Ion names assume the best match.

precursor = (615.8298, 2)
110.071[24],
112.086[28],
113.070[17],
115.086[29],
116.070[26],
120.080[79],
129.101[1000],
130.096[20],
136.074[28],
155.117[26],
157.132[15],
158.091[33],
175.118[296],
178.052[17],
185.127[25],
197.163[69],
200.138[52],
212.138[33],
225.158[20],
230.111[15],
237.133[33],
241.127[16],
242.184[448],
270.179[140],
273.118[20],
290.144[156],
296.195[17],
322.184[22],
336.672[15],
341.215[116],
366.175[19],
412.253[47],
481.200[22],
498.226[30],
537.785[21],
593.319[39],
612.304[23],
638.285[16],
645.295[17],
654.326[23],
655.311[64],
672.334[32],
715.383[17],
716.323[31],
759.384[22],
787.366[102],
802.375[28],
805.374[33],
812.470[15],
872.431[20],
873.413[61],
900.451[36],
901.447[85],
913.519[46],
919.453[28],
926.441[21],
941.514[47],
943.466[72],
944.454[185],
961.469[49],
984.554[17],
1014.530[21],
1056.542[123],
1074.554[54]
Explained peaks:
ion	m/z
y1	175.118
y2	290.144
y5	672.334
y5++	336.672
y8	961.469
y9	1074.554
y9++	537.785
b2	270.179
b3	341.215
b4	412.253
b7	812.470
b8	941.514
b9	1056.542
y1-NH3	158.091
y2-NH3	273.118
y5-H2O	654.326
y5-NH3	655.311
y6-NH3	802.375
y7-H2O	872.431
y7-NH3	873.413
y8-H2O	943.466
y8-NH3	944.454
a1	129.101
a2	242.184
a8	913.519
internal IA-CO	157.132
internal IA	185.127
internal PRED	498.226
Imm-R-NH3	112.086
Imm-F	120.080
Leading candidate: (cam)-VIAAFPREDR - high, 85%
Mods: carbamidomethylation on the N-terminus
Formula: C54H87N17O16
Precursor mass error: -5.4 ppm
Intensity explained: 76%
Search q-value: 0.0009
From protein: Large ribosomal subunit protein uL24 (rplX, Q9L0C9)
Measured neutral mass: 1229.645 Da

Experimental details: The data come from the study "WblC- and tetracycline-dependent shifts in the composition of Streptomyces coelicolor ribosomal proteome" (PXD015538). The sample comes from Streptomyces coelicolor A3(2). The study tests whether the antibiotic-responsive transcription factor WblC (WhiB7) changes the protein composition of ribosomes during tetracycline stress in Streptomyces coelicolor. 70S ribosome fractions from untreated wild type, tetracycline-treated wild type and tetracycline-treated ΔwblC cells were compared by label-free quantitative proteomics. The digest was prepared with trypsin. Instrument = Q Exactive; fragmentation = HCD.